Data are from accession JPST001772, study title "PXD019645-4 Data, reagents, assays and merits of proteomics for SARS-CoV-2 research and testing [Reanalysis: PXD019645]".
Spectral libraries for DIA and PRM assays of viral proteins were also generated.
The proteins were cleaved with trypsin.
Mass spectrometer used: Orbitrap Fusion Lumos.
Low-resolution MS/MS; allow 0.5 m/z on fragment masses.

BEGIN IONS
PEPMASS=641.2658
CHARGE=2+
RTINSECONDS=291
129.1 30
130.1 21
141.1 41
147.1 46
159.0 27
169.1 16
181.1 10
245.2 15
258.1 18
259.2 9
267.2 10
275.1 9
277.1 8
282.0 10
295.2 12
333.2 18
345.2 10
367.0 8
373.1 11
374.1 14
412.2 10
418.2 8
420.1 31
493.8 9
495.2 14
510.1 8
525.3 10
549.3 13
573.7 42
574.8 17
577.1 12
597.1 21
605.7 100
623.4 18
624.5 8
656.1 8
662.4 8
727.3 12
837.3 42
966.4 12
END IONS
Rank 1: APM(ox)EC(cam)QESWK
Confidence in the match: 99%
Formula: C53H80N14O19S2 | Precursor error: +0.4 ppm | Share of listed intensity explained: 50% | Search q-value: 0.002
What each peak is: 129.1 = y(1)-H2O | 141.1 = a(2) | 147.1 = y(1) | 159.0 = Imm-W | 169.1 = b(2) | 333.2 = y(2) | 420.1 = y(3) | 549.3 = y(4) | 605.7 = y(9)^2+ | 837.3 = y(6) | 966.4 = y(7)